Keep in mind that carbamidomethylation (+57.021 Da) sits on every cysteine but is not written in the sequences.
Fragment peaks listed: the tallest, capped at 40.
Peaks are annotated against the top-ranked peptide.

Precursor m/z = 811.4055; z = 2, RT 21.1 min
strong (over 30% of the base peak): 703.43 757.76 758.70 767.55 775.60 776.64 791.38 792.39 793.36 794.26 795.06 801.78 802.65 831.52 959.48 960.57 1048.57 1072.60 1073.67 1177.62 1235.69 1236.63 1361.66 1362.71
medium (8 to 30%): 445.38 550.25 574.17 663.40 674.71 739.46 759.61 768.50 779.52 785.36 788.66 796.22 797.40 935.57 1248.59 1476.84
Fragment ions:
445.38	y4
703.43	y6 +EE
831.52	y7 +Q
959.48	y8 +Q
1072.60	y9 +L
1235.69	y10 +Y
550.25	b5
663.40	b6 +L
791.38	b7 +Q
1048.57	b9 +QE
1177.62	b10 +E
1248.59	b11 +A
1361.66	b12 +I
802.65	precursor-18(2+)
960.57	y8 iso1
1073.67	y9 iso1
1236.63	y10 iso1
1362.71	b12 iso1
Suggested sequence: ADSLYLQQEEAINK
Confidence: almost certain, 99%
Modified residues: none | Formula: C70H112N18O26 | Monoisotopic mass: 1620.7995 Da | Precursor mass error: -1.9 ppm | Share of listed intensity explained: 50% | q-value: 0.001 | Protein: Hypothetical_protein_-_conserved (LINF_220013200, A0A6L0XP11) | Location: 262-275 | Species: Leishmania infantum | Observed mass: 1620.796 Da | Residues whose order the peaks leave open: A1-L4, N13-K14

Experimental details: Organism(s): Leishmania infantum. Sample details: material: promastigote cells; genotype: parental Cas9 T7 (untagged control); treatment: anti-myc pull-down, no bait (control); extract: anti-myc immunoprecipitate, on-bead tryptic digest. The proteins underwent trypsin digestion. Instrument: LTQ Orbitrap Velos (fragmentation by CID). Fragment tolerance: 0.5 m/z.